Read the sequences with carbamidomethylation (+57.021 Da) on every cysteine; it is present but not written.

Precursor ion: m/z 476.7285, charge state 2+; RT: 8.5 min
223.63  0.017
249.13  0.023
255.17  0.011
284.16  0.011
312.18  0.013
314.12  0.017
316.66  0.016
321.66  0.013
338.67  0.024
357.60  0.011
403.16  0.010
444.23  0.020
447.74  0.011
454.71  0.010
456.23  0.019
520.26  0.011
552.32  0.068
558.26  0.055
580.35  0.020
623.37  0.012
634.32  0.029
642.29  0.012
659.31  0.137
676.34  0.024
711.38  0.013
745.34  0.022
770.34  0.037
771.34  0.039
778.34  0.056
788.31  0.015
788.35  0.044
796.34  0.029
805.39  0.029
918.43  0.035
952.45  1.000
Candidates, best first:
  FETERDR [almost certain]
Share of listed intensity explained: 73% | Organism: Caulobacter vibrioides | Precursor neutral mass: 951.442 Da
Annotation: precursor (952.45), y(5)-NH3 (659.31), b(6) (778.34), y(4)-NH3 (558.26), y(6)-NH3 (788.35), y(6) (805.39), y(5)^2 (338.67), y(5) (676.34), a(2) (249.13)

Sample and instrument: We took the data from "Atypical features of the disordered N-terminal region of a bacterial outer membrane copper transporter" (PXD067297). Species sampled: Caulobacter vibrioides NA1000. Experimental condition: strain: NA1000; medium: PYE. Proteolysis was carried out with trypsin. Run on timsTOF Pro.